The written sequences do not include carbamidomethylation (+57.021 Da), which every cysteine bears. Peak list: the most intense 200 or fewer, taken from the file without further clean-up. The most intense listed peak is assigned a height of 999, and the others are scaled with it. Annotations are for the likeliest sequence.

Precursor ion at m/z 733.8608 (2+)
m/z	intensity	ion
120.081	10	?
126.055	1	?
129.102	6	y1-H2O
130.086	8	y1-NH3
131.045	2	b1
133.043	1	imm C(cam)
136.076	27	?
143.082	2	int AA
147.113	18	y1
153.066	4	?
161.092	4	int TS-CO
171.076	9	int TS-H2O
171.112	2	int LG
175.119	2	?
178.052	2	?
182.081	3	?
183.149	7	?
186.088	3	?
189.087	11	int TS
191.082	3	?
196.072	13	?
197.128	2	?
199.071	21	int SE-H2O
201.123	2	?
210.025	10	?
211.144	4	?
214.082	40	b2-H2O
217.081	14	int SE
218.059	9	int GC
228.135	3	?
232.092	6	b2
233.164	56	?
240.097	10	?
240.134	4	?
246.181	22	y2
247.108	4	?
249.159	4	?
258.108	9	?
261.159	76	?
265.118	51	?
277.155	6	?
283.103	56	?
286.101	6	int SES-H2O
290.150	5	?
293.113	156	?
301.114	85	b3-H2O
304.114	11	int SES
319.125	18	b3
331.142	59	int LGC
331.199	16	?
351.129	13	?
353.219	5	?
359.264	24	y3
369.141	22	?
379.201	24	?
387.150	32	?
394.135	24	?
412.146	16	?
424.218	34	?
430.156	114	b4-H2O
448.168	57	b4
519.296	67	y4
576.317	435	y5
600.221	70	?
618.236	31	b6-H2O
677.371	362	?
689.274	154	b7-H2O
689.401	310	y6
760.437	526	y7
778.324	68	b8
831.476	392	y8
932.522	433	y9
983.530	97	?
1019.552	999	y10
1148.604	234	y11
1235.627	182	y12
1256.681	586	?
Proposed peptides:
#1 [Carbamyl]-STSESTAALGCLVK (good)
Modified residues: carbamylation on the N-terminus
Molecular formula: C59H103N17O24S
Monoisotopic mass: 1465.7083 Da
Explained intensity: 70%
Bonds covered: 13 of 13
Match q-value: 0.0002
Residues whose order the peaks leave open: none

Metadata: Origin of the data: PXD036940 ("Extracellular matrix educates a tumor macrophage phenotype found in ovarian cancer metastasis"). Sample source (organism): Homo sapiens. Sample conditions: clinical group: ovarian cancer metastasis; extract: ECM enrichment, urea solubilization, trypsin digest. The digestion used trypsin. Instrument = Q Exactive.